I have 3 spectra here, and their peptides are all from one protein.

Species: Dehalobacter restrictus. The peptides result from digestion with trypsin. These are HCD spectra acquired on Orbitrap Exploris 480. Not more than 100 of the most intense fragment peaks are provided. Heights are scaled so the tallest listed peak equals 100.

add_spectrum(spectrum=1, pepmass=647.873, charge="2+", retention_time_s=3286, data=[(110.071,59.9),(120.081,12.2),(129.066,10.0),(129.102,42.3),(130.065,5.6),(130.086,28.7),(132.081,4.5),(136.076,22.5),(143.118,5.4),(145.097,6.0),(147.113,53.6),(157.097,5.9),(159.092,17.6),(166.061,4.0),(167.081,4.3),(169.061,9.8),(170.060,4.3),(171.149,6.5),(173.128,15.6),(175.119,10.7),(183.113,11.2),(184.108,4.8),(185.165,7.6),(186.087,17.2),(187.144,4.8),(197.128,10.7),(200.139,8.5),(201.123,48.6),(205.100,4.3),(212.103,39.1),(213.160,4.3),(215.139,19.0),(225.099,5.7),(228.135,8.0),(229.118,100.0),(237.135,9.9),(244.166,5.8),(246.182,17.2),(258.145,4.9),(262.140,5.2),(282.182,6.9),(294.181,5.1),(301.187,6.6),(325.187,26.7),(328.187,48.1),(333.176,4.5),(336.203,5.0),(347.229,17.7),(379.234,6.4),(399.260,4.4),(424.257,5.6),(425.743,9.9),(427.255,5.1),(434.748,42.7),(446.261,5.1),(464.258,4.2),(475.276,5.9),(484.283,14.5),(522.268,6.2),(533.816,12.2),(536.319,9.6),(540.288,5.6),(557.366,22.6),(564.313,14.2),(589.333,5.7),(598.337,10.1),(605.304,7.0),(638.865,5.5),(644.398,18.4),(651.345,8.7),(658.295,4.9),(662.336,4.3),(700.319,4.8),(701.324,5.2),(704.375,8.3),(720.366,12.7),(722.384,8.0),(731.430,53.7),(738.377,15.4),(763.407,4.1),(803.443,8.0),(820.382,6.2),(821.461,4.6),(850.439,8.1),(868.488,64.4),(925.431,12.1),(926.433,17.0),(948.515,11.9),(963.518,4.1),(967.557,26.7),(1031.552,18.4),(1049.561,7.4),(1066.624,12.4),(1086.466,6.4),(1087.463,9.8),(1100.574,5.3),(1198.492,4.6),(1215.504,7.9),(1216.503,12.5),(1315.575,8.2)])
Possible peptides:
- VEVVHSSPITVK, probability 0.99
Labelled peaks: 110.071 = Imm-H; 129.102 = y(1)-H2O; 130.086 = y(1)-NH3; 147.113 = y(1); 187.144 = internal-IT-CO; 197.128 = internal-IT-H2O; 201.123 = a(2); 215.139 = internal-IT; 225.099 = internal-HS; 229.118 = b(2); 237.135 = internal-VH; 246.182 = y(2); 328.187 = b(3); 336.203 = internal-VVH; 347.229 = y(3); 399.260 = a(4); 425.743 = y(8)-H2O²⁺; 427.255 = b(4); 434.748 = y(8)²⁺; 475.276 = y(9)-H2O²⁺; 484.283 = y(9)²⁺; 533.816 = y(10)²⁺; 536.319 = a(5); 557.366 = y(5); 564.313 = b(5); 589.333 = y(11)-H2O²⁺; 598.337 = y(11)²⁺; 638.865 = parent-H2O²⁺; 644.398 = y(6); 651.345 = b(6); 720.366 = b(7)-H2O; 731.430 = y(7); 738.377 = b(7); 868.488 = y(8); 948.515 = b(9); 967.557 = y(9); 1031.552 = b(10)-H2O; 1049.561 = b(10); 1066.624 = y(10)

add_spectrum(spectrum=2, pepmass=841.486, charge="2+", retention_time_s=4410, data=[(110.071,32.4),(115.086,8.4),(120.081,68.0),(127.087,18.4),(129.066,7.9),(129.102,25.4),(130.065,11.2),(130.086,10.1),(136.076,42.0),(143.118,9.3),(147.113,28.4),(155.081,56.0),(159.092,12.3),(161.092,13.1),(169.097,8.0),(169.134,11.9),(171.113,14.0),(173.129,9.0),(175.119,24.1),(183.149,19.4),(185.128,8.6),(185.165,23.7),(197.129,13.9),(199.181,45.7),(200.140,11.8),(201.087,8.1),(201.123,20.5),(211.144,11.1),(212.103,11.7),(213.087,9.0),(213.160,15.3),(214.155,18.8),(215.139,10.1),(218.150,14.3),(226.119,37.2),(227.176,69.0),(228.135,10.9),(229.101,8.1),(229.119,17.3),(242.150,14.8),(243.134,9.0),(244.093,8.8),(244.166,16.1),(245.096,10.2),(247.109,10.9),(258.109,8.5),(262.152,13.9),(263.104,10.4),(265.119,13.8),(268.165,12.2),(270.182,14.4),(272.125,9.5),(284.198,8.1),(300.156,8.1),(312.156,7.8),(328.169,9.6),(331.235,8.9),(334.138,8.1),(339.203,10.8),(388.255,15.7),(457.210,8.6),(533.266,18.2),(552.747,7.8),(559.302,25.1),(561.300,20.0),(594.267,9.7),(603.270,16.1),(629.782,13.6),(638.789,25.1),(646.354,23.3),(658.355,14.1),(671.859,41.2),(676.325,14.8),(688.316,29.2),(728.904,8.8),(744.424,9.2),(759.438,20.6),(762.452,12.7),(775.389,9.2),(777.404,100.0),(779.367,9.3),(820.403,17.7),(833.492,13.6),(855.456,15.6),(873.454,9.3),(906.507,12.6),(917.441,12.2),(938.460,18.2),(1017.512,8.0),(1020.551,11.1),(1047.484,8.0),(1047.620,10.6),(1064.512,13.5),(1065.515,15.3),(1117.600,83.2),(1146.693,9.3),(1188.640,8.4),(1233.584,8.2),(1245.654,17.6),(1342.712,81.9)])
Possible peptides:
- LLLPGAPNFLISEAAR, probability 0.99
Labelled peaks: 120.081 = Imm-F; 175.119 = y(1); 199.181 = a(2); 226.119 = internal-PGA; 227.176 = b(2); 268.165 = internal-LPG; 272.125 = internal-EAA; 339.203 = internal-LPGA; 533.266 = y(5); 559.302 = y(10)²⁺; 646.354 = y(6); 671.859 = y(13)²⁺; 759.438 = y(7); 906.507 = y(8); 1020.551 = y(9); 1117.600 = y(10); 1188.640 = y(11); 1245.654 = y(12); 1342.712 = y(13)

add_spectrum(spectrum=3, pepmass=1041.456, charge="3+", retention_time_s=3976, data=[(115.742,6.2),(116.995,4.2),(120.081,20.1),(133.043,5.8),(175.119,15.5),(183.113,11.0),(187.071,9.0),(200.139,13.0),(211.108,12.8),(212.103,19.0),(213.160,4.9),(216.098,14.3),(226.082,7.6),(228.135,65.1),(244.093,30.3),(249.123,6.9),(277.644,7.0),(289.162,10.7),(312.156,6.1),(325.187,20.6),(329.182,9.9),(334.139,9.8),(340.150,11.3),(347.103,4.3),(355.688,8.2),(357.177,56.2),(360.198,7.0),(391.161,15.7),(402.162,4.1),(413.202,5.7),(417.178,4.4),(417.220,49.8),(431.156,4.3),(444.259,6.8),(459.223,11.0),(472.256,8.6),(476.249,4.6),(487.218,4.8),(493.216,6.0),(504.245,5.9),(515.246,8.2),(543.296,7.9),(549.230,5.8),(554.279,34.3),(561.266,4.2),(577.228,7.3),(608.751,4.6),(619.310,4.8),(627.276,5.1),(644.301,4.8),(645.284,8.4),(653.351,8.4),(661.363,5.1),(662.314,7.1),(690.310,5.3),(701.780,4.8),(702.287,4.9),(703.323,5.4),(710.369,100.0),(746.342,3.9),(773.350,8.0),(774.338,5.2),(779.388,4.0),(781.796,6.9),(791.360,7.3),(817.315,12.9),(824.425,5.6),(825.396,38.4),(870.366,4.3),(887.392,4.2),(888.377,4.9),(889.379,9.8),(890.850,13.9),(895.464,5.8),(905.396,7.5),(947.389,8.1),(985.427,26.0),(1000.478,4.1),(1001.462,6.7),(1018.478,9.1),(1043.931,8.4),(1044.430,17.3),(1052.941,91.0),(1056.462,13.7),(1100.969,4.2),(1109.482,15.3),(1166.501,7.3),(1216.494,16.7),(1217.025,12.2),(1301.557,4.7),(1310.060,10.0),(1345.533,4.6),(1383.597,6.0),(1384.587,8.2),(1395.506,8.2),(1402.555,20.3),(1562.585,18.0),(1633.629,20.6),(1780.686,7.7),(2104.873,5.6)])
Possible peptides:
- INEFGETNLPNLFAC[Carbamidomethyl]GEC[Carbamidomethyl]AC[Carbamidomethyl]N[Deamidated]GVHGANR, probability 0.99
Labelled peaks: 120.081 = Imm-F; 133.043 = Imm-C(cam); 175.119 = y(1); 187.071 = internal-GE; 200.139 = a(2); 211.108 = b(2)-NH3; 212.103 = internal-PN; 216.098 = internal-TN; 226.082 = internal-NE-H2O; 228.135 = b(2); 244.093 = internal-NE; 277.644 = y(5)²⁺; 289.162 = y(2); 325.187 = internal-NLP; 329.182 = a(3); 334.139 = internal-EFG; 340.150 = b(3)-NH3; 347.103 = internal-C[Carbamidomethyl]GE; 355.688 = y(7)²⁺; 357.177 = b(3); 360.198 = y(3); 391.161 = internal-NEF; 402.162 = internal-GETN; 413.202 = y(8)²⁺; 417.220 = y(4); 472.256 = internal-PNLF; 476.249 = a(4); 487.218 = b(4)-NH3; 493.216 = y(9)²⁺; 504.245 = b(4); 543.296 = internal-PNLFA; 554.279 = y(5); 561.266 = b(5); 608.751 = y(11)²⁺; 653.351 = y(6); 662.314 = a(6); 690.310 = b(6); 701.780 = y(13)²⁺; 702.287 = y(13)²⁺ iso1; 703.323 = internal-PNLFAC[Carbamidomethyl]; 710.369 = y(7); 773.350 = b(7)-H2O; 774.338 = b(7)-NH3; 781.796 = y(14)²⁺; 791.360 = b(7); 817.315 = y(15)²⁺; 825.396 = y(8); 887.392 = b(8)-H2O; 888.377 = b(8)-NH3; 890.850 = y(16)²⁺; 905.396 = b(8); 947.389 = y(17)²⁺; 985.427 = y(9); 1000.478 = b(9)-H2O; 1001.462 = b(9)-NH3; 1018.478 = b(9); 1043.931 = y(19)-H2O²⁺; 1044.430 = y(19)-NH3²⁺; 1052.941 = y(19)²⁺; 1056.462 = y(10); 1100.969 = y(20)-NH3²⁺; 1109.482 = y(20)²⁺; 1166.501 = y(21)²⁺; 1216.494 = y(11); 1217.025 = y(22)²⁺; 1301.557 = y(24)-NH3²⁺; 1310.060 = y(24)²⁺; 1345.533 = y(12); 1383.597 = y(25)²⁺; 1402.555 = y(13); 1562.585 = y(14); 1633.629 = y(15); 1780.686 = y(16); 2104.873 = y(19)

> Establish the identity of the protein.
L-aspartate oxidase (nadB, A0A857DDT2).

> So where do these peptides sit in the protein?
VEVVHSSPITVK (152-163), LLLPGAPNFLISEAAR (248-263), INEFGETNLPNLFACGECACNGVHGANR (355-382).

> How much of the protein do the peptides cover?
56 of 537 residues, which is 10%.